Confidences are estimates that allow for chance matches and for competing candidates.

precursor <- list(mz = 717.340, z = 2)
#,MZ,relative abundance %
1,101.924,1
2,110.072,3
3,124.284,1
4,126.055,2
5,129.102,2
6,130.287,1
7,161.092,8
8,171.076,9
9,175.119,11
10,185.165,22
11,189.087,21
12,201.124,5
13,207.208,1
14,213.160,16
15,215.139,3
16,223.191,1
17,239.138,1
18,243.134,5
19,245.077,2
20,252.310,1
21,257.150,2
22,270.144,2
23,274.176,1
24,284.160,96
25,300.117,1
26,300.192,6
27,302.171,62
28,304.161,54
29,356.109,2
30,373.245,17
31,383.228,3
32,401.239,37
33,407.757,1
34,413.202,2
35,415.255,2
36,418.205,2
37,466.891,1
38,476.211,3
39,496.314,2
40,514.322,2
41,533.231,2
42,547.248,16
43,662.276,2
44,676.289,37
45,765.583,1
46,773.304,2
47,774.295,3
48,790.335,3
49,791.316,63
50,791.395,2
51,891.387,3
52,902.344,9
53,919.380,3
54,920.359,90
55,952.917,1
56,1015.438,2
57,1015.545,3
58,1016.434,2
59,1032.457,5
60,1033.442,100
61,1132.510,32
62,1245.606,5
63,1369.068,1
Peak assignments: y1 (175.119), y2 (304.161), y4 (476.211), y5 (547.248), y6 (676.289), y7 (791.316), y8 (920.359), y9 (1033.442), y10 (1132.510), b2 (189.087), b3 (302.171), b4 (401.239), b5 (514.322), y7-18 (773.304), y7-17 (774.295), y8-18 (902.344), y9-18 (1015.438), b2-18 (171.076), b3-18 (284.160), b4-18 (383.228), b5-18 (496.314), a2 (161.092), a3 (274.176), a4 (373.245), int. LV-28 (185.165), int. SL (201.124), int. LV (213.160), int. IE-28 (215.139), int. IE (243.134), int. EN[+0.9840] (245.077), int. SLV (300.192), y9-18 13C (1016.434)
Call: TSLVIEN[+0.9840]EAGDER (0.99)
Modifications: deamidation on N7 | Chemical formula: C58H96N16O26 | Monoisotopic mass: 1432.6682 Da | Source protein: Inter-alpha-trypsin inhibitor heavy chain H2 (ITIH2, P19823) | Position in protein: 626-638 | Neutral mass: 1432.665 Da | Order not shown by the fragments: T1-S2, G10-D11

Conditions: Species sampled: Homo sapiens. The sample: extract: depleted plasma, basic reversed-phase peptide fraction; fraction: 1. Fragmentation mode: HCD.